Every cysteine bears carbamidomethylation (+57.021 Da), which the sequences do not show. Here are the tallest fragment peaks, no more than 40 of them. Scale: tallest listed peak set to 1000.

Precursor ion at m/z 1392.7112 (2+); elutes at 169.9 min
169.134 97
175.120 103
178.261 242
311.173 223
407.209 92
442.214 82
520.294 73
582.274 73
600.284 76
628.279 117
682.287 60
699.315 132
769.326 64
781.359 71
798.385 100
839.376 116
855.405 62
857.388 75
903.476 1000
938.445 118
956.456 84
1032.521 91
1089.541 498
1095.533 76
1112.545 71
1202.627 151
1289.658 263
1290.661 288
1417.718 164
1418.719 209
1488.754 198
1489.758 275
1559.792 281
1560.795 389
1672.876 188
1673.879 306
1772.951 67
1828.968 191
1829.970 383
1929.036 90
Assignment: GTPVNMGEAVGVIAAQSIGEPGTQLTMR
Probability correct: 0.99
Monoisotopic mass: 2783.3946 Da | Mass error: +4.8 ppm | Explained intensity: 86% | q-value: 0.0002 | Source protein: DNA-directed RNA polymerase subunit beta' (rpoC, Q2K9M3) | Taxon: Rhizobium etli
Peak annotations: 175.12 [y1], 311.17 [internal-PVN], 407.21 [y3], 442.21 [internal-PVNM], 520.29 [y4], 582.27 [b6-H2O], 600.28 [b6], 628.28 [internal-PVNMGE], 769.33 [b8-NH3], 839.38 [b9-H2O], 857.39 [b9], 903.48 [y8], 938.45 [b10-H2O], 956.46 [b10], 1032.52 [y9], 1089.54 [y10], 1112.55 [b12], 1202.63 [y11], 1289.66 [y12], 1290.66 [y12 isotope], 1417.72 [y13], 1418.72 [y13 isotope], 1488.75 [y14], 1489.76 [y14 isotope], 1559.79 [y15], 1560.80 [y15 isotope], 1672.88 [y16], 1673.88 [y16 isotope], 1828.97 [y18], 1829.97 [y18 isotope]

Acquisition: This one is from Rhizobium etli CFN 42. Sample details: strain: CFN42; material: bacteroids from root nodules; setting: symbiosis with Phaseolus vulgaris; time: 18 days post-inoculation. Protease: trypsin. Data were collected with HCD fragmentation on LTQ.